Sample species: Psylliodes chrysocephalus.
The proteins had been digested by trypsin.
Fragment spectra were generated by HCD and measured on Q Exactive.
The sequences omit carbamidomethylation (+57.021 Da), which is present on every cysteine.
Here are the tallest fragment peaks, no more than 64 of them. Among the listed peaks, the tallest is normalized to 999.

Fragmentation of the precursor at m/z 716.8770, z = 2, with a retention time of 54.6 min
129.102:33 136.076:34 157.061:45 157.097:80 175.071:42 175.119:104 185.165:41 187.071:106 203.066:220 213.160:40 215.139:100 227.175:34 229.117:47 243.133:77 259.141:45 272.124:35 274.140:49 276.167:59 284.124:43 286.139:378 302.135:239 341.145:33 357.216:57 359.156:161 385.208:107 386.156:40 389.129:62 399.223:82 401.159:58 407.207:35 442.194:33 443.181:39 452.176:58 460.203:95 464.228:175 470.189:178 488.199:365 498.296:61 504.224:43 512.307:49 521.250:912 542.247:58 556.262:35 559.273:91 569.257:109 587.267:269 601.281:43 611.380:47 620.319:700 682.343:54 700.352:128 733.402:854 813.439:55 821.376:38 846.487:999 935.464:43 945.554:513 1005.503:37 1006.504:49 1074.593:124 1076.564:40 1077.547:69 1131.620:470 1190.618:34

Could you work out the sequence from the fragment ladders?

The 2+ precursor at m/z 716.8770 corresponds to a neutral mass of 1431.739 Da.

y series, reading in from the C-terminus, initial value water plus a proton (19.018):
y1 175.119: +156.101 = R
y2 276.167: +101.048 = T
y3 407.207: +131.040 = M
y4 464.228: +57.021 = G
y5 521.250: +57.022 = G
y6 620.319: +99.069 = V
y7 733.402: +113.083 = L/I
y8 846.487: +113.085 = L/I
y9 945.554: +99.067 = V
y10 1074.593: +129.039 = E
y11 1131.620: +57.027 = G
Taking the last y ion from MH+ leaves 301.13 = a gap that this step does not resolve

b series, read from the N-terminus, beginning at a proton (1.007):
b2 203.066: +202.059 = a gap consistent with A + M, or D + S
b3 302.135: +99.069 = V
b4 359.156: +57.021 = G
b5 488.199: +129.043 = E
b6 587.267: +99.068 = V
b7 700.352: +113.085 = L/I
b8 813.439: +113.087 = L/I

Result: <202.059>VGEVLLVGGMTR, incomplete where a mass is shown. L is written for L/I.

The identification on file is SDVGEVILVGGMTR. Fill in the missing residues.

SD weighs 202.059, for the gap of 202.059.
The whole peptide comes to 1431.739 Da, against 1431.739 measured.

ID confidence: high
Fragment ions:
int VG-CO	129.10
int VG	157.10
a2	175.07
y1	175.12
int VI-CO	185.17
int GE	187.07
b2	203.07
int VI	213.16
int IL	227.18
int EV	229.12
y2-NH3	259.14
int DVG	272.12
a3	274.14
y2	276.17
b3-H2O	284.12
int VGE	286.14
b3	302.14
b4-H2O	341.15
b4	359.16
int VGEV	385.21
int GEVI	399.22
y3	407.21
a5	460.20
y4	464.23
b5-H2O	470.19
b5	488.20
y5-NH3	504.22
y5	521.25
a6	559.27
b6-H2O	569.26
b6	587.27
y6	620.32
b7-H2O	682.34
b7	700.35
y7	733.40
b8	813.44
y8	846.49
y9	945.55
y10	1074.59
y11	1131.62